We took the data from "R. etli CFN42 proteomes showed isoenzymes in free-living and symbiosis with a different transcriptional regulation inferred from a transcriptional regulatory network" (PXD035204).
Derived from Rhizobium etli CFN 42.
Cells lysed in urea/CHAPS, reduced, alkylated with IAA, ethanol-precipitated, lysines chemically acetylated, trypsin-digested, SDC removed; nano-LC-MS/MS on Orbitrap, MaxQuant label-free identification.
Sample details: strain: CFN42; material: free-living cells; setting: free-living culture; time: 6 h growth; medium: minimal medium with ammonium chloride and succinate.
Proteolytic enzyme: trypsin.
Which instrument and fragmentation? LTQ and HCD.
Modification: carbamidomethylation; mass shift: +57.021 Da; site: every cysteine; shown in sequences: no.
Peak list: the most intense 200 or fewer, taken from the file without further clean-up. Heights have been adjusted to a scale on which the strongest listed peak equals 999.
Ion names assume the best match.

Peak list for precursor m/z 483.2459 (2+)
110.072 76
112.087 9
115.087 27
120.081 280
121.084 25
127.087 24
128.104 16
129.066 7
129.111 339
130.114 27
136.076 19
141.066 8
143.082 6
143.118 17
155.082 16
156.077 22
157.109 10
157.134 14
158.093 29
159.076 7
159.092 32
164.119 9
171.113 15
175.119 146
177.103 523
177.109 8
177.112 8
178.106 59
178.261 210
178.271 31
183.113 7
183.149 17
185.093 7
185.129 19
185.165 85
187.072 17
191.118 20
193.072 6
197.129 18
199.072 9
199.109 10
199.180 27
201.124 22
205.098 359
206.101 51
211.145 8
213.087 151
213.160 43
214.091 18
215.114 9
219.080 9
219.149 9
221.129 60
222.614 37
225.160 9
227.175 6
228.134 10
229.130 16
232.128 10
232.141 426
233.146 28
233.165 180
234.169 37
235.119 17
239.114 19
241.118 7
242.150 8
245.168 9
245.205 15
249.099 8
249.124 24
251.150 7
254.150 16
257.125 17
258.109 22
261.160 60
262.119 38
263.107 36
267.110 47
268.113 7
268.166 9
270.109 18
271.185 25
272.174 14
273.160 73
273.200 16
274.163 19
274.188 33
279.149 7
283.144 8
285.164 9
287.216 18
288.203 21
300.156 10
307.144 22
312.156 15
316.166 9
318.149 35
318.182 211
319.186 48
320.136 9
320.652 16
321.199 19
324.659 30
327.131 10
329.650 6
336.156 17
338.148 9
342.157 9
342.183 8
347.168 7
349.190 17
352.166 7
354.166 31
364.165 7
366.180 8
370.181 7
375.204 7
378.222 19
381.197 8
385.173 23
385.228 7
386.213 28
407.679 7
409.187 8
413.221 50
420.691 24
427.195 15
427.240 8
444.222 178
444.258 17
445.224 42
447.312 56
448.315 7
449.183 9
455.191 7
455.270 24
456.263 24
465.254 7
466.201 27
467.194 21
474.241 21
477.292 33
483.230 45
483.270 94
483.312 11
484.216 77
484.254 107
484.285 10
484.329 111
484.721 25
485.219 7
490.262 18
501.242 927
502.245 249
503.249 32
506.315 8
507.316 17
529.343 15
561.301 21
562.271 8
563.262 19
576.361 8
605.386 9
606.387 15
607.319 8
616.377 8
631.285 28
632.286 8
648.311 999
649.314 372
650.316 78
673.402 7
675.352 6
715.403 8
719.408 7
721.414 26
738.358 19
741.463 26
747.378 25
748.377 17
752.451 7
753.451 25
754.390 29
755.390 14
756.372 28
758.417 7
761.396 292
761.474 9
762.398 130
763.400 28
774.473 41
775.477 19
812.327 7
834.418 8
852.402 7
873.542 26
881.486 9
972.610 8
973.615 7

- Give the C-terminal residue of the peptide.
  Residue: arginine (R).

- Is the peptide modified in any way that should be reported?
  No.

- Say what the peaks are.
  175.119 is y(1) | 232.141 is y(2) | 347.168 is y(3) | 444.222 is y(4) | 222.614 is y(4) 2+ | 501.242 is y(5) | 648.311 is y(6) | 324.659 is y(6) 2+ | 761.396 is y(7) | 205.098 is b(2) | 318.182 is b(3) | 465.254 is b(4) | 157.109 is y(1)-H2O | 158.093 is y(1)-NH3 | 215.114 is y(2)-NH3 | 427.195 is y(4)-NH3 | 631.285 is y(6)-NH3 | 177.103 is a(2) | 474.241 is precursor-H2O 2+ | 127.087 is internal-GP-CO | 155.082 is internal-GP | 185.093 is internal-PD-CO | 213.087 is internal-PD | 233.165 is internal-FL-CO | 261.160 is internal-FL | 270.109 is internal-GPD | 327.131 is internal-GPDG | 112.087 is Imm-R-NH3 | 120.081 is Imm-F | 121.084 is Imm-F isotope | 178.106 is a(2) isotope | 206.101 is b(2) isotope | 214.091 is internal-PD isotope | 233.146 is y(2) isotope | 234.169 is internal-FL-CO isotope | 319.186 is b(3) isotope | 445.224 is y(4) isotope | 502.245 is y(5) isotope | 503.249 is y(5) 2nd isotope | 632.286 is y(6)-NH3 isotope | 649.314 is y(6) isotope | 650.316 is y(6) 2nd isotope | 762.398 is y(7) isotope | 763.400 is y(7) 2nd isotope

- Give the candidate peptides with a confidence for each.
  1) GFLFGPDGR | secure

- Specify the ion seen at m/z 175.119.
  Ion: y(1). m/z: 175.119. Corresponds to the last residue (R), charge 1+.

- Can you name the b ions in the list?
  b2, b3 and b4.

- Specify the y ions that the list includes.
  y1, y2, y3, y4, y5, y6 and y7.

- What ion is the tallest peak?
  The ion y(6) accounts for m/z 648.311: the last 6 residues (FGPDGR), charge 1+.